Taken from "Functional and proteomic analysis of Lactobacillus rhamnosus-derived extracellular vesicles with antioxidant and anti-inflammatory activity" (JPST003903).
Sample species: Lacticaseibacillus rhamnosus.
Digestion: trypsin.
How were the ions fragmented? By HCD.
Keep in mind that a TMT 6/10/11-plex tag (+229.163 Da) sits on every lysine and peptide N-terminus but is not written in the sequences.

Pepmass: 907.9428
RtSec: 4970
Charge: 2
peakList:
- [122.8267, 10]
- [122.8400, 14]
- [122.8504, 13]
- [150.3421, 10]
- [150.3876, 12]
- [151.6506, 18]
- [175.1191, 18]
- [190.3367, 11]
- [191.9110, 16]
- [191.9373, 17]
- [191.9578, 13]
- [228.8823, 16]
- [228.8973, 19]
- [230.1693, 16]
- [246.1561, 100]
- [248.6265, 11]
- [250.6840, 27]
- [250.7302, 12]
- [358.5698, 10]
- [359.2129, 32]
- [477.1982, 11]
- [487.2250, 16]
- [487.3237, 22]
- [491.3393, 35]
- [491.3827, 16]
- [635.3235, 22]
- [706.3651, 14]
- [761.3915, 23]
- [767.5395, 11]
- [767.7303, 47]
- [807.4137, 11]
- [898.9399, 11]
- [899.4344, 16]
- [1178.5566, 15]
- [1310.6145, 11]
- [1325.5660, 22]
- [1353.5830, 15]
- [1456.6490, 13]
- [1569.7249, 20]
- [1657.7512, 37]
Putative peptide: EFEATNQEYLDAR
Certainty: near certain
Mods: only the fixed ones
Formula: C76[13C]4H120N19[15N]O28
Calculated mass: 1813.8685 Da
Mass error: +1.4 ppm
Explained intensity: 35%
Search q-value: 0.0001
Neutral mass: 1813.871 Da
Ions assigned:
- y1+, 175.1191
- cleaved tag, 230.1693
- y2+, 246.1561
- b1+, 359.2129
- b3+, 635.3235
- b4+, 706.3651
- b5+, 807.4137
- prec-H2O++, 898.9399
- prec-NH3++, 899.4344
- b8+, 1178.5566
- b11+, 1569.7249